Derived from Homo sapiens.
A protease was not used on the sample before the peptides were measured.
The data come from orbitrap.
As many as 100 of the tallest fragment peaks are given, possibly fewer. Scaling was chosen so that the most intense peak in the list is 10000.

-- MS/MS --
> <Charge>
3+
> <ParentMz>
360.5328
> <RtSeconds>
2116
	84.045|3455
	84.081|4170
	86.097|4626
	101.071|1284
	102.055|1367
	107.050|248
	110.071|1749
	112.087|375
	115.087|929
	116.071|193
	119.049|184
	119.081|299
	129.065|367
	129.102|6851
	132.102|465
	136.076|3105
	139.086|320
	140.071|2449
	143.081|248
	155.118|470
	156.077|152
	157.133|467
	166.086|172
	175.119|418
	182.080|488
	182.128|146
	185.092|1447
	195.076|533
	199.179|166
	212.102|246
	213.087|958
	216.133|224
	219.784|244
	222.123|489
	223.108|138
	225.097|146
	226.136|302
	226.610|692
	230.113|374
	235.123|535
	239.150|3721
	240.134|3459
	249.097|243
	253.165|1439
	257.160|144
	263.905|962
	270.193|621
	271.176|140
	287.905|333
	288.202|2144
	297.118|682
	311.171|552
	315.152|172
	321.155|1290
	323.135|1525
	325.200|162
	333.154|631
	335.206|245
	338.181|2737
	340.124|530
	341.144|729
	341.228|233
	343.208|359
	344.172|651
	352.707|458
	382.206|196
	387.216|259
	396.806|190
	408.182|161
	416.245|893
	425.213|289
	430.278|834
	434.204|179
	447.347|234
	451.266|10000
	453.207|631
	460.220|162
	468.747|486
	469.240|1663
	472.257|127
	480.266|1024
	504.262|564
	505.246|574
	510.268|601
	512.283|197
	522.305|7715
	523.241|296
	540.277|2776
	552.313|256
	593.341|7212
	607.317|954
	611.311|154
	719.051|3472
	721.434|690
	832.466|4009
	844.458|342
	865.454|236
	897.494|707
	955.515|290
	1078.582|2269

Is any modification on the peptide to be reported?
No.

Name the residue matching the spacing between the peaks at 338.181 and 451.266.
The two peaks differ by 113.085; this matches leucine or isoleucine (L/I), residue mass 113.084.

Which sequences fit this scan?
ETQKAALRY
Assignment confidence: 99%

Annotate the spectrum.
y3 = 451.266 | y4 = 522.305 | y5 = 593.341 | L/I immonium = 86.097 | K-NH3 immonium = 84.081 | y7-NH3 = 832.466 | E-H2O immonium = 84.045 | Y immonium = 136.076 | b5-H2O = 540.277 | y2 = 338.181 | b4-H2O = 469.240 | a1 = 102.055 | y2-NH3 = 321.155 | Q immonium = 101.071 | b2-H2O = 213.087 | int. AA-CO = 115.087 | b3-H2O = 341.144 | y6 = 721.434 | int. LR = 270.193 | b4-H2O^2+ = 235.123 | y1 = 182.080 | y6-NH3^2+ = 352.707 | R-NH3 immonium = 112.087 | int. TQ = 230.113 | y3^2+ = 226.136 | int. AA = 143.081 | int. TQ-H2O = 212.102 | int. ALR = 341.228 | b6-H2O = 611.311 | int. QK = 257.160 | int. KAA = 271.176